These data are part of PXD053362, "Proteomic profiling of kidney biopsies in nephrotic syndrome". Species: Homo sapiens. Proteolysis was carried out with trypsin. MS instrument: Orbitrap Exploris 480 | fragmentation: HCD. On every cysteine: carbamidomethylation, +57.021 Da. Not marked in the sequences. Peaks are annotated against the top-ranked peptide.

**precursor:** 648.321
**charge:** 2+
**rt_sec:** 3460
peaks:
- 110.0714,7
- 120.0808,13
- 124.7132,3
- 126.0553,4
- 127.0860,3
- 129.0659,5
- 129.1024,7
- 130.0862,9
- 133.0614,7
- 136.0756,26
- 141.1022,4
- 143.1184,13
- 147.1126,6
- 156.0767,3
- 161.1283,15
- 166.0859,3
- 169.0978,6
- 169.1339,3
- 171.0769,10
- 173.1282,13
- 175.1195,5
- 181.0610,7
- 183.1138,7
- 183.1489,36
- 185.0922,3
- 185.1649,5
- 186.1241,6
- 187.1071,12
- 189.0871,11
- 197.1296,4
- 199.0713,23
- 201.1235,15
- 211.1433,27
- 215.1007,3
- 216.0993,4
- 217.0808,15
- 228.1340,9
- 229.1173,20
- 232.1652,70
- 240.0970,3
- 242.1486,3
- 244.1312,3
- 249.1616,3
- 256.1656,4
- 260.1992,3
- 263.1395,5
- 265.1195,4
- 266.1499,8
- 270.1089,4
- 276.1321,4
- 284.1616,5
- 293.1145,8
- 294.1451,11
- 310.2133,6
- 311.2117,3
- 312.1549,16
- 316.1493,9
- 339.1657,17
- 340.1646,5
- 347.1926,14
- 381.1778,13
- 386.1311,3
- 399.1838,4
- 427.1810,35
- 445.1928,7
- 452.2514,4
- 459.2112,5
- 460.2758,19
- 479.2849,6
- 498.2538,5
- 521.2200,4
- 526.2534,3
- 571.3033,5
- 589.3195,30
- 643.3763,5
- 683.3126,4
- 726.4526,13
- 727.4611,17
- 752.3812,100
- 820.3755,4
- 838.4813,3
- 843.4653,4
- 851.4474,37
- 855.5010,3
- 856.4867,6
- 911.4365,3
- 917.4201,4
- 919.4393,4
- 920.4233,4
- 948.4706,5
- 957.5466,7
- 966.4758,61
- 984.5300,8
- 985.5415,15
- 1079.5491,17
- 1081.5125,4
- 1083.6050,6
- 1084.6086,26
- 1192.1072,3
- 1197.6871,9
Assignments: no ion series assigned
ID: no confident match
Observed mass: 1294.627 Da